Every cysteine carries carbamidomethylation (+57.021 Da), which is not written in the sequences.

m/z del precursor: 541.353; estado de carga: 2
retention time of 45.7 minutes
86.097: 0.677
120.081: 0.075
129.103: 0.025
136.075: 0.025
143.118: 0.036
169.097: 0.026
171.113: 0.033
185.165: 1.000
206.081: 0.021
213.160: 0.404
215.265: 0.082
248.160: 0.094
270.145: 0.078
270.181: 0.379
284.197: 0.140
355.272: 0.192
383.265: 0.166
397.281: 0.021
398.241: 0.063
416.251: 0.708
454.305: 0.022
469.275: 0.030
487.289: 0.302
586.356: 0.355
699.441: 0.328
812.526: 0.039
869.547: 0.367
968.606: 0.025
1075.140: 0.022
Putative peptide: LVGLIVAPATK
Confidence: 99%
Molecular formula: C51H92N12O13 | Calculated mass: 1080.6907 Da | Explained intensity: 96% | Cleavages seen: 8 of 10 | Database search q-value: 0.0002
Ion assignments: [(86.097, "immonium L/I"), (129.103, "y1-H2O"), (143.118, "int(GL-CO)"), (169.097, "int(AP)"), (171.113, "int(GL)"), (185.165, "a2"), (213.160, "b2"), (248.160, "y2"), (270.145, "int(PAT)"), (270.181, "b3"), (284.197, "int(GLI)"), (355.272, "a4"), (383.265, "b4"), (397.281, "int(LIVA)"), (398.241, "y4-H2O"), (416.251, "y4"), (469.275, "y5-H2O"), (487.289, "y5"), (586.356, "y6"), (699.441, "y7"), (812.526, "y8"), (869.547, "y9"), (968.606, "y10")]

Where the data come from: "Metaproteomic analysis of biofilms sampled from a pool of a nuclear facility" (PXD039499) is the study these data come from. Recorded for this sample: organism: biofilm bacterial community (Sphingomonas, Caulobacter, Acidovorax); material: biofilm scraped from pool wall; setting: storage pool for radioactive materials in a nuclear facility. The peptides result from digestion with trypsin. Acquisition instrument: Q Exactive HF.